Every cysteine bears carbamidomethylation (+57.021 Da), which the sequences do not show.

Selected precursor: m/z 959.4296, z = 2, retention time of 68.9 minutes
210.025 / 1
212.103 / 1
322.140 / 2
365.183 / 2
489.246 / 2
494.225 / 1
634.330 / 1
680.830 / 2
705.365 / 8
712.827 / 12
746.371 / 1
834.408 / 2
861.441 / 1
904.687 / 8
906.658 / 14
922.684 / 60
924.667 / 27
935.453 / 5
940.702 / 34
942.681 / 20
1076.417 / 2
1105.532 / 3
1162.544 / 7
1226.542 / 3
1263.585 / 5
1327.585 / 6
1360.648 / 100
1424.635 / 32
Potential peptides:
1. ATGYTPTGSM(+15.99)TEAQW(+31.99)LR | low, 40%
2. something else | low, 60%
Measured neutral mass: 1916.845 Da
Fragment ions: {"b3-H2O": 212.10, "int(TGY)": 322.14, "y3-NH3": 489.25, "b5": 494.23, "y4": 634.33, "y12-CH4SO++": 680.83, "y5": 705.37, "y12++": 712.83, "y6": 834.41, "y7": 935.45, "y10-CH4SO": 1162.54, "y10": 1226.54, "y11-CH4SO": 1263.59, "y11": 1327.59, "y12-CH4SO": 1360.65, "y12": 1424.64}

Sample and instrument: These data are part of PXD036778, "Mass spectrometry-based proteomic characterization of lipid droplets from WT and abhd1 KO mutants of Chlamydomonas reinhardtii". The sample was sourced from Chlamydomonas reinhardtii. The sample: material: isolated lipid droplets; treatment: nitrogen starvation; genotype: abhd1-1 knockout. Enzymatic digestion was performed using trypsin. Analysis was carried out on Q Exactive HF.